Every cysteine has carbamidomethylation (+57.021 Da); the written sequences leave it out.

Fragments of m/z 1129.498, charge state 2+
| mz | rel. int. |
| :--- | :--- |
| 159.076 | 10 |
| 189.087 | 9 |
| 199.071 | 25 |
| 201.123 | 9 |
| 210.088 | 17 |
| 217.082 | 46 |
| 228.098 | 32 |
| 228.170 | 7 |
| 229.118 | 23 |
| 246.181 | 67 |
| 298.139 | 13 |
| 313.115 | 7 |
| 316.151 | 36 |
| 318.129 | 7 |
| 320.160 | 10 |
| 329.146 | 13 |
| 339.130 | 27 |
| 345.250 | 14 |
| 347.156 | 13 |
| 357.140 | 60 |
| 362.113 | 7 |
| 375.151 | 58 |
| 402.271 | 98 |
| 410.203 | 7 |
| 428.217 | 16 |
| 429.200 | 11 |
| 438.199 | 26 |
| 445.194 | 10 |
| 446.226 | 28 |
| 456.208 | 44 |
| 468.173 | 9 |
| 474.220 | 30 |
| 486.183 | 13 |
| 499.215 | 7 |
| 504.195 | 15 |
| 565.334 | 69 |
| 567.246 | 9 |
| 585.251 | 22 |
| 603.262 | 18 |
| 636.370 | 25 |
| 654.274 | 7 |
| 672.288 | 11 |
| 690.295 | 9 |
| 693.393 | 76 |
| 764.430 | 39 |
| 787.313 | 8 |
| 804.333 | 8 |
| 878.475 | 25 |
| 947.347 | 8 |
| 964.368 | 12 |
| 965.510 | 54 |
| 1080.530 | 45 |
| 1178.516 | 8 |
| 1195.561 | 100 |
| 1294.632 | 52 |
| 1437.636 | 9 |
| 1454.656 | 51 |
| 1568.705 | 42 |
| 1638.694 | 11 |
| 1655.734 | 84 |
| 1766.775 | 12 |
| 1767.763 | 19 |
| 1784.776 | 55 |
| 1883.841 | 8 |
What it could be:
  GTSEVESNCVDDSNAGAYGVVK, confident
PTMs: only the fixed ones; Elemental formula: C91H144N26O39S; Bonds covered: 18 of 21; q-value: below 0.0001; Source protein: Large ribosomal subunit protein uL29m (LtaPh_0402500, A0A640K7U3); Protein's organism: Leishmania tarentolae; Neutral mass: 2256.981 Da; Order not fixed by the main ion series: G1-T2, S3-E4, V21-K22
Assigned peaks:
y2: 246.18
y3: 345.25
y4: 402.27
y5: 565.33
y6: 636.37
y7: 693.39
y8: 764.43
y9: 878.48
y10: 965.51
y11: 1080.53
y12: 1195.56
y13: 1294.63
y14: 1454.66
y15: 1568.71
y16: 1655.73
y17: 1784.78
y18: 1883.84
b2: 159.08
b4: 375.15
b5: 474.22
b6: 603.26
b7: 690.30
b8: 804.33
b9: 964.37
y2-H2O: 228.17
y14-NH3: 1437.64
y16-NH3: 1638.69
y17-H2O: 1766.78
y17-NH3: 1767.76
b3-H2O: 228.10
b4-H2O: 357.14
b5-H2O: 456.21
b6-H2O: 585.25
b7-H2O: 672.29
b8-NH3: 787.31
b9-NH3: 947.35
a4: 347.16
a5: 446.23
TS internal: 189.09
SE-H2O internal: 199.07
EV-CO internal: 201.12
SE internal: 217.08
EV internal: 229.12
SEV-H2O internal: 298.14
SEV internal: 316.15
TSE internal: 318.13
YGV internal: 320.16
SNC internal: 362.11
SEVE internal: 445.19

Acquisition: Species in the dataset: Leishmania tarentolae and Trypanosoma cruzi cruzi. Proteolysis: trypsin. Which instrument? Q Exactive.